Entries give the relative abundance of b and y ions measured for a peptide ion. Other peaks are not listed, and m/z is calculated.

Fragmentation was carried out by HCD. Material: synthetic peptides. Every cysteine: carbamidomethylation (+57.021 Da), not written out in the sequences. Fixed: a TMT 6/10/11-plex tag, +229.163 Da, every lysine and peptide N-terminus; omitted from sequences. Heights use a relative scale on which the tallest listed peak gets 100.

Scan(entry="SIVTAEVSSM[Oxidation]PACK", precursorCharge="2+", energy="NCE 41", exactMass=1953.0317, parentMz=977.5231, mass=[317.202,376.276,430.286,529.355,536.306,607.344,630.402,701.440,704.396,830.482,929.551,1016.583,1103.615], int=[100.0,37.0,93.0,66.0,37.0,8.0,46.0,34.0,78.0,65.0,24.0,12.0,3.0], assignment=["b1","y1","b2","b3","y2","y3","b4","b5","y4","b6","b7","b8","b9"])

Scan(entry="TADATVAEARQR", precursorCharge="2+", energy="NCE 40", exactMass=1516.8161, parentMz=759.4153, mass=[175.119,303.178,331.218,402.255,501.278,517.282,530.316,588.319,608.330,659.358,672.359,689.367,730.395,788.435,829.464,859.472,988.515,1001.549,1059.552,1116.576,1187.613,1343.712], int=[33.0,13.0,32.0,16.0,22.0,100.0,24.0,27.0,25.0,10.0,14.0,24.0,8.0,19.0,4.0,15.0,18.0,21.0,4.0,4.0,7.0,8.0], assignment=["y1","y2","b1","b2","y9++","b3","y4","b4","b10++","y5","b11++","b5","y6","b6","y7","b7","b8","y9","b9","y10","y11","b11"])

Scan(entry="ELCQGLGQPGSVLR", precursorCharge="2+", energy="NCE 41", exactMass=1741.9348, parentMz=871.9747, mass=[175.119,288.203,359.213,387.271,472.297,474.303,531.325,628.378,632.328,756.436,760.386,813.458,817.408,926.542,930.492,983.563,987.513,1111.622,1115.572,1269.646,1271.652,1384.737], int=[64.0,10.0,100.0,5.0,35.0,5.0,4.0,40.0,28.0,4.0,21.0,16.0,48.0,6.0,19.0,19.0,19.0,9.0,16.0,1.0,13.0,13.0], assignment=["y1","y2","b1","y3","b2","y4","y5","y6","b3","y7","b4","y8","b5","y9","b6","y10","b7","y11","b8","b10","y12","y13"])

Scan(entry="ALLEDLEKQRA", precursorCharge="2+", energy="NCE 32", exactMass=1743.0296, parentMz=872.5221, mass=[246.156,301.207,374.215,414.291,487.303,527.375,544.817,609.338,656.418,665.880,685.918,722.422,731.473,749.948,771.445,827.998,860.515,884.529,973.599,1013.572,1088.626,1217.669,1330.753,1370.830,1443.837,1498.888], int=[6.0,59.0,10.0,56.0,38.0,36.0,11.0,2.0,32.0,5.0,6.0,11.0,36.0,8.0,100.0,77.0,11.0,11.0,79.0,22.0,23.0,23.0,21.0,4.0,16.0,2.0], assignment=["y2","b1","y3","b2","y6++","b3","y7++","y8++","b4","y9++","b8++","y10++","y4","b9++","b5","b10++","y5","b6","y6","b7","y7","y8","y9","b8","y10","b9"])

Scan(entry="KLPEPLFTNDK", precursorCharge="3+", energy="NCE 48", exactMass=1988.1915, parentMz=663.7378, mass=[294.218,350.760,376.276,399.286,463.807,491.303,512.334,568.876,587.428,605.346,700.512,706.393,853.462,926.608,966.546,1063.599], int=[100.0,69.0,90.0,10.0,36.0,15.0,25.0,3.0,54.0,14.0,15.0,14.0,8.0,5.0,1.0,2.0], assignment=["b1++","b2++","y1","b3++","b4++","y2","b5++","b6++","b1","y3","b2","y4","y5","b4","y6","y7"])

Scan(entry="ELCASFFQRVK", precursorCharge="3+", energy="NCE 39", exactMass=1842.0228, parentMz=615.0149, mass=[316.226,359.213,376.276,380.256,453.790,472.297,475.344,527.324,570.840,606.359,631.445,632.328,684.850,686.374,703.365,734.384,742.916,759.504,790.397,906.572,937.465,1053.641,1084.533,1140.673,1211.710,1371.740], int=[11.0,76.0,100.0,8.0,7.0,41.0,77.0,9.0,10.0,17.0,6.0,36.0,29.0,34.0,38.0,10.0,52.0,4.0,55.0,9.0,26.0,6.0,8.0,8.0,5.0,4.0], assignment=["y3++","b1","y1","y4++","y5++","b2","y2","y6++","y7++","y8++","y3","b3","b9++","y9++","b4","b10++","y10++","y4","b5","y5","b6","y6","b7","y7","y8","y9"])

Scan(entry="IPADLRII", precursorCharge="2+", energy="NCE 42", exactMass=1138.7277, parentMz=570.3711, mass=[132.102,245.186,343.254,401.287,440.307,448.282,514.371,626.371,629.398,700.435,739.455,797.488], int=[2.0,7.0,76.0,30.0,3.0,10.0,100.0,49.0,3.0,2.0,4.0,30.0], assignment=["y1","y2","b1","y3","b2","b6++","y4","b4","y5","y6","b5","y7"])

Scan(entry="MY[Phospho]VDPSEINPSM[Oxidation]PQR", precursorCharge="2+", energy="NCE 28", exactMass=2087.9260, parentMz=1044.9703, mass=[175.119,361.211,400.230,547.266,604.240,703.309,731.350,818.336,845.393,958.477,1131.463,1244.547,1271.605,1358.590,1386.632], int=[4.0,7.0,13.0,2.0,5.0,7.0,11.0,100.0,6.0,3.0,2.0,3.0,22.0,5.0,1.0], assignment=["y1","b1","y3","y4","b2","b3","y6","b4","y7","y8","b7","b8","y11","b9","y12"])

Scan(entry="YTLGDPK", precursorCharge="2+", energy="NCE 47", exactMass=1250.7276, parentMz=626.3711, mass=[376.276,393.234,473.328,494.281,607.365,645.377,664.387,779.414], int=[25.0,35.0,100.0,23.0,5.0,1.0,5.0,16.0], assignment=["y1","b1","y2","b2","b3","y4","b4","b5"])

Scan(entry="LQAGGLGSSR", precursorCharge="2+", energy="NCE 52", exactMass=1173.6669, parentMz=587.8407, mass=[175.119,262.151,343.254,349.183,406.204,471.313,519.289,542.350,576.310,599.371,633.331,656.393,704.369,769.477,826.498,832.427], int=[100.0,22.0,89.0,4.0,16.0,77.0,5.0,23.0,5.0,36.0,16.0,82.0,13.0,6.0,7.0,6.0], assignment=["y1","y2","b1","y3","y4","b2","y5","b3","y6","b4","y7","b5","y8","b6","b7","y9"])

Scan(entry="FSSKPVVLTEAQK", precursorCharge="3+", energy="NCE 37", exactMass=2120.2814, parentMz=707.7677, mass=[376.276,377.239,454.784,464.271,503.310,504.334,551.303,552.845,575.371,602.379,658.921,704.414,709.445,773.966,786.000,805.462,809.484,829.516,873.032,873.514,908.561,918.546,1005.613,1017.614,1104.682,1116.683,1203.750,1213.735,1316.834,1546.925,1617.962], int=[42.0,16.0,52.0,11.0,9.0,32.0,8.0,99.0,50.0,100.0,56.0,33.0,27.0,32.0,8.0,56.0,15.0,5.0,18.0,23.0,14.0,49.0,1.0,23.0,7.0,4.0,9.0,35.0,4.0,4.0,2.0], assignment=["y1","b1","b4++","b2","b5++","y2","b3","b6++","y3","b7++","b8++","y4","b9++","b10++","y10++","y5","b11++","y11++","y12++","b12++","b4","y6","b5","y7","b6","y8","b7","y9","b8","b10","b11"])

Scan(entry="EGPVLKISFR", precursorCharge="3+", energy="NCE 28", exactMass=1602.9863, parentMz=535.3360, mass=[175.119,322.187,359.213,409.219,416.234,496.826,541.852,594.887,598.394,612.355,623.398,641.910,715.445,725.440], int=[55.0,6.0,20.0,6.0,12.0,6.0,56.0,9.0,30.0,16.0,33.0,30.0,26.0,100.0], assignment=["y1","y2","b1","y3","b2","y6++","b6++","y8++","b7++","b4","y9++","b8++","b9++","b5"])

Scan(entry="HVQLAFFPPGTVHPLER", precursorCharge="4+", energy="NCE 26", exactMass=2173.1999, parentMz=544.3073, mass=[175.119,297.682,326.182,354.224,367.229,368.205,389.742,417.228,463.276,466.298,503.277,514.298,536.811,551.804,594.356,625.338,651.357,698.872,707.440,734.391,778.477,790.933,908.495,925.546,1005.548,1072.614,1102.600], int=[2.0,25.0,2.0,31.0,4.0,13.0,36.0,3.0,13.0,5.0,14.0,7.0,3.0,100.0,9.0,14.0,4.0,6.0,3.0,5.0,8.0,2.0,2.0,6.0,8.0,3.0,5.0], assignment=["y1","b3++","y5++","b4++","b1","y10+++","b5++","y11+++","b6++","b2","y9++","y4","b7++","y10++","b3","y11++","y5","y12++","b4","y13++","b5","y14++","y8","b6","y9","b7","y10"])